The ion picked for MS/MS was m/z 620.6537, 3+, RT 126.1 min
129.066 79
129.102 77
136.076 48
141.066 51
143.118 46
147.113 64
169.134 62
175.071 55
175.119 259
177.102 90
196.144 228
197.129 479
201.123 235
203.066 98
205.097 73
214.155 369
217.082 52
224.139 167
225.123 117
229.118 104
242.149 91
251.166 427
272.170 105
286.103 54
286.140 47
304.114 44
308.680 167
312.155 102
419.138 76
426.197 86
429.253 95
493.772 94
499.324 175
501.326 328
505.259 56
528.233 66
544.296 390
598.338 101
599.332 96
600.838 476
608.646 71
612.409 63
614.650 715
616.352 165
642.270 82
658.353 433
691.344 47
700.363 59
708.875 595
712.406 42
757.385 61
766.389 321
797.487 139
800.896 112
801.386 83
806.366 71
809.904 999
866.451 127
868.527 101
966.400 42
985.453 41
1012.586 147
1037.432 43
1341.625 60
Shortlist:
1. QLSDTDITEQIN(deam)GLRR, probability 0.99
Calculated mass: 1858.9385 Da
Cleavages seen: 12 of 15
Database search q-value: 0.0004
Residues the ladder does not order: Q10-I11, G13-R15
Interpreted peaks: 175.071 = internal SD-CO; 175.119 = y1; 201.123 = internal LS; 203.066 = internal SD; 214.155 = a2; 217.082 = internal DT; 224.139 = b2-H2O; 225.123 = b2-NH3; 229.118 = internal DI; 242.149 = b2; 251.166 = y4^2+; 286.103 = internal SDT-H2O; 286.140 = internal IN(deam)G; 304.114 = internal SDT; 308.680 = y5^2+; 312.155 = b3-NH3; 419.138 = internal SDTD; 426.197 = b4-H2O; 429.253 = y7^2+; 493.772 = y8^2+; 501.326 = y4; 528.233 = b5-NH3; 544.296 = y9^2+; 599.332 = y5-NH3; 600.838 = y10^2+; 614.650 = prec-H2O^3+; 616.352 = y5; 642.270 = b6-H2O; 658.353 = y11^2+; 700.363 = y12-NH3^2+; 708.875 = y12^2+; 712.406 = y6-NH3; 757.385 = y13-H2O^2+; 766.389 = y13^2+; 800.896 = y14-H2O^2+; 801.386 = y14-NH3^2+; 809.904 = y14^2+; 866.451 = y15^2+; 985.453 = b9-H2O; 1341.625 = b12-H2O

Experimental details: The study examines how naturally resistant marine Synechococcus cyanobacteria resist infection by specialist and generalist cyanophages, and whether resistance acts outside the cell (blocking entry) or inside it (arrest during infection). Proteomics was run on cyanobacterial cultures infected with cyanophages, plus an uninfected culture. Experimental condition: organism: Synechococcus; treatment: cyanophage infection. Enzyme used for proteolysis: trypsin. The measurements used Q Exactive as the mass spectrometer and HCD for fragmentation.